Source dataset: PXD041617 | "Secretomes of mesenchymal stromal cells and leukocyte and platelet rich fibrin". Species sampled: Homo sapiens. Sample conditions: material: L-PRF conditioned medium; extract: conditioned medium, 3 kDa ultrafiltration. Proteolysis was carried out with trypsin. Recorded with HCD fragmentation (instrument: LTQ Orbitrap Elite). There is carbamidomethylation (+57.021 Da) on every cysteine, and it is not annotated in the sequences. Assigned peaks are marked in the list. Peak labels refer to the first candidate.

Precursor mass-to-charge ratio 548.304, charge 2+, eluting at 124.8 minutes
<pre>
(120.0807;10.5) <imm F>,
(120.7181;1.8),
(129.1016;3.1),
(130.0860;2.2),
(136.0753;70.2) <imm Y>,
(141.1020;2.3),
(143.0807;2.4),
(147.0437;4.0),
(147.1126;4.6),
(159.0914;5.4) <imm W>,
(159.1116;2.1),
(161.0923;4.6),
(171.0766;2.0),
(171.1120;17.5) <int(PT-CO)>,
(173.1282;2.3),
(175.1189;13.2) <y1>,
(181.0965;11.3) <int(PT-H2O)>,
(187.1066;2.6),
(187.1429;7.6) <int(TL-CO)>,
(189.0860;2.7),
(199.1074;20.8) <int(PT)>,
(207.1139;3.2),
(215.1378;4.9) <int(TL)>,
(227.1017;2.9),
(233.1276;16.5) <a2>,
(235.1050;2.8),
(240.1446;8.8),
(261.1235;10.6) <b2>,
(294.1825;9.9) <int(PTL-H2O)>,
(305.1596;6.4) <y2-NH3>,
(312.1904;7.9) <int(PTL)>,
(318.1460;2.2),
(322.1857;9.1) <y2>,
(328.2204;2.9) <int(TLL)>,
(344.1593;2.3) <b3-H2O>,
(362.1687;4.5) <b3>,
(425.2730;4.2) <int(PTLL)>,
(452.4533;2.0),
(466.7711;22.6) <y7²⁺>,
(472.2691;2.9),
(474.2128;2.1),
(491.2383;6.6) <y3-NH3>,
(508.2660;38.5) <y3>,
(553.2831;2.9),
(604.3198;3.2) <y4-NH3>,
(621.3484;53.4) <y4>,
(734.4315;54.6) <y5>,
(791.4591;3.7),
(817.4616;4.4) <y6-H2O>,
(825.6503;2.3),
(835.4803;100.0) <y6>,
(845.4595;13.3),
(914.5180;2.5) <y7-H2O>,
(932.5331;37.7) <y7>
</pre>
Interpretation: YPTLLWFR
Confidence: 0.99
PTMs: none | Theoretical neutral mass: 1094.5913 Da | Share of listed intensity explained: 87% | Bonds covered: 7 of 7 | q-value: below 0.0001 | Protein match: Thioredoxin domain-containing protein 5 (TXNDC5, Q8NBS9) | Precursor neutral mass: 1094.593 Da | Termini: one end was not made by the enzyme